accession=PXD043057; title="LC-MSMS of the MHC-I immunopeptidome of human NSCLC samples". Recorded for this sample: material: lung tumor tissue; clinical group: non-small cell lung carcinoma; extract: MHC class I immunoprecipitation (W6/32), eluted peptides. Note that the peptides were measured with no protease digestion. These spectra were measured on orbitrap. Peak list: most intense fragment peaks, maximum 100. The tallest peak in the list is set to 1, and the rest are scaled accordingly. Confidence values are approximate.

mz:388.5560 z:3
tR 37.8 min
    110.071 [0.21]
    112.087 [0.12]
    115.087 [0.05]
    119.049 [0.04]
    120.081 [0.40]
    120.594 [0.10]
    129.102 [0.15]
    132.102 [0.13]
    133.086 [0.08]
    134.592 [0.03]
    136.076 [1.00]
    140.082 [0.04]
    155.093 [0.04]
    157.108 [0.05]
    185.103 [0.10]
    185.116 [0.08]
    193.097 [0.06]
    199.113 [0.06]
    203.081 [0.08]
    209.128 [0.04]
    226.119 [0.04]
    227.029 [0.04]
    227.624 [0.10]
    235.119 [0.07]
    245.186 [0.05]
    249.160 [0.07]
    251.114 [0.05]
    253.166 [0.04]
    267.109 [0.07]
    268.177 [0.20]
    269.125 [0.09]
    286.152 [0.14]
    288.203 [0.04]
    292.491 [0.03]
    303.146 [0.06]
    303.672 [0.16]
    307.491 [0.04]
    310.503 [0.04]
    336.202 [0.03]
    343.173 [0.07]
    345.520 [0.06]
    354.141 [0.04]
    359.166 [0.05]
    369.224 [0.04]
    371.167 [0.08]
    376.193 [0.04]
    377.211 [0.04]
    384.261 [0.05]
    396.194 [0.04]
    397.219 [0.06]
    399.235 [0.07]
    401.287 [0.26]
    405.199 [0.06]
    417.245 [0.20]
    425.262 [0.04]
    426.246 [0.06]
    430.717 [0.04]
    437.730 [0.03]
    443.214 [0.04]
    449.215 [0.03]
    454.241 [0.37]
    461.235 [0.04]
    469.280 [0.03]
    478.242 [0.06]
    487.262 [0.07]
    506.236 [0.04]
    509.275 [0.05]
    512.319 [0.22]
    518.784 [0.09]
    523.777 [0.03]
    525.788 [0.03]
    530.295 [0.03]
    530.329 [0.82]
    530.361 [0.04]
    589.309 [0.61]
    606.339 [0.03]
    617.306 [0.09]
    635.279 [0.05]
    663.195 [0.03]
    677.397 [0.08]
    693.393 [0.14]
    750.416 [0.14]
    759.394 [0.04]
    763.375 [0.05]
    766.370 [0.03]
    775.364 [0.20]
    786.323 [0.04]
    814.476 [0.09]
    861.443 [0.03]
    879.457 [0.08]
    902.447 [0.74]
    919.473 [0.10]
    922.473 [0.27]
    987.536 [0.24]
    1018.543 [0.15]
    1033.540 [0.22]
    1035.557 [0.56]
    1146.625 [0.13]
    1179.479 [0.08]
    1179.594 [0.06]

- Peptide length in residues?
  The peptide is 9 residues long.

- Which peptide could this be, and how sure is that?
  {"KREGYERLL": 0.99}

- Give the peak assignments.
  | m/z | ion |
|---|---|
| 112.087 | imm(R-NH3) |
| 132.102 | y(1) |
| 134.592 | b(2)-NH3 2+ |
| 136.076 | imm(Y) |
| 199.113 | b(3)-NH3 2+ |
| 227.624 | b(4)-NH3 2+ |
| 245.186 | y(2) |
| 268.177 | b(2)-NH3 |
| 286.152 | internal RE |
| 343.173 | internal REG |
| 384.261 | y(3)-NH3 |
| 397.219 | b(3)-NH3 |
| 399.235 | internal ERL |
| 401.287 | y(3) |
| 449.215 | internal YER |
| 454.241 | b(4)-NH3 |
| 506.236 | internal REGY |
| 509.275 | y(8)-H2O 2+ |
| 512.319 | y(4)-H2O |
| 530.329 | y(4) |
| 617.306 | b(5)-NH3 |
| 693.393 | y(5) |
| 750.416 | y(6) |
| 763.375 | b(6) |
| 861.443 | y(7)-H2O |
| 879.457 | y(7) |
| 902.447 | b(7)-NH3 |
| 919.473 | b(7) |
| 1035.557 | y(8) |